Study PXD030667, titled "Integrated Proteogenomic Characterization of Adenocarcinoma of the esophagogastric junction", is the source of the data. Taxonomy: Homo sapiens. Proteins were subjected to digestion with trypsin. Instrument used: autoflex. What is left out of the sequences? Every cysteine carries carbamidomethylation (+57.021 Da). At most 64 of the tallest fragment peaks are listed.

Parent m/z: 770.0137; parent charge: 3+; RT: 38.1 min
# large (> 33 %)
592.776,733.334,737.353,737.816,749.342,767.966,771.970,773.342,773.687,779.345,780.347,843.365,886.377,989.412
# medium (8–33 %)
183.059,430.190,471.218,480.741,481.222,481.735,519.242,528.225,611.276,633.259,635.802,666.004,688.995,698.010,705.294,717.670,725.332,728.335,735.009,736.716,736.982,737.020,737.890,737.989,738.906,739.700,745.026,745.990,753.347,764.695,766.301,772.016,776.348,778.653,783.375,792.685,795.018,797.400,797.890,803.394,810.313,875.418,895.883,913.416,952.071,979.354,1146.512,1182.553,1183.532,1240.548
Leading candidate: HGGPGPGGPEPELS(+79.97)PITEGSEAR
Confidence in the match: 0.60
Identified fragments: 737.353 (parent-H3PO4^3+), 733.334 (y13^2+), 843.365 (b10), 780.347 (b16^2+), 749.342 (y7), 886.377 (b18-H2O^2+), 1182.553 (b13), 519.242 (y5), 611.276 (y11-H2O^2+), 797.400 (y15-H3PO4^2+)